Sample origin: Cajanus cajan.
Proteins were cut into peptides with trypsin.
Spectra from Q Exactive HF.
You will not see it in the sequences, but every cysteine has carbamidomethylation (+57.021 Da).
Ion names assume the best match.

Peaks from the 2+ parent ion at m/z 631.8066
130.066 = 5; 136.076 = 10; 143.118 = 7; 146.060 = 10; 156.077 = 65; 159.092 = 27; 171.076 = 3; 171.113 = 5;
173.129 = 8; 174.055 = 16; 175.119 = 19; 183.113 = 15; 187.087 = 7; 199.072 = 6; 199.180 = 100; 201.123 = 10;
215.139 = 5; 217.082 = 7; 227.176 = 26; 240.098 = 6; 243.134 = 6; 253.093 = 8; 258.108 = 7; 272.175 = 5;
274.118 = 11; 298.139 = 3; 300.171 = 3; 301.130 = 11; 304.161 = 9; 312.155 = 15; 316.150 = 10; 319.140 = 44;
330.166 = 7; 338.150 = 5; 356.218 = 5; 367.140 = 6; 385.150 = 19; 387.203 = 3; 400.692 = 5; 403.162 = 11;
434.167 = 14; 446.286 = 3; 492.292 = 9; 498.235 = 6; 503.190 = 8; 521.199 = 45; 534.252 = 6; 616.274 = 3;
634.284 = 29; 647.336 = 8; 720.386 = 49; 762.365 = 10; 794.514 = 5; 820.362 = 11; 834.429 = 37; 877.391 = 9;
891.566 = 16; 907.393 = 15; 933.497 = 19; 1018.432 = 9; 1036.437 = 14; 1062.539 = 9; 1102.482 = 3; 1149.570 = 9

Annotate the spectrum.
mz,ion
156.077,y1 +H
319.140,y2 +Y
434.167,y3 +D
521.199,y4 +S
634.284,y5 +I
820.362,y6 +W
907.393,y7 +S
1036.437,y8 +E
227.176,b2 +LI
356.218,b3 +E
301.130,y2-H2O
503.190,y4-H2O
616.274,y5-H2O
1018.432,y8-H2O
199.180,a2
173.129,int(IS-CO)
183.113,int(IS-H2O)
199.072,int(ES-H2O)
201.123,int(IS)
215.139,int(IE-CO)
217.082,int(ES)
243.134,int(IE)
272.175,int(WI-CO)
274.118,int(SW)
298.139,int(ISD-H2O)
300.171,int(WI)
312.155,int(IES-H2O)
316.150,int(ISD)
330.166,int(IES)
385.150,int(ESW-H2O)
387.203,int(SWI)
403.162,int(ESW)
136.076,Y immonium
159.092,W immonium

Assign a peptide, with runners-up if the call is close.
{"LIESWISDYH": "99%"}

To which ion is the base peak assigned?
The ion at m/z 199.180 is a2, corresponding to the first 2 residues (LI), charge 1+, minus CO.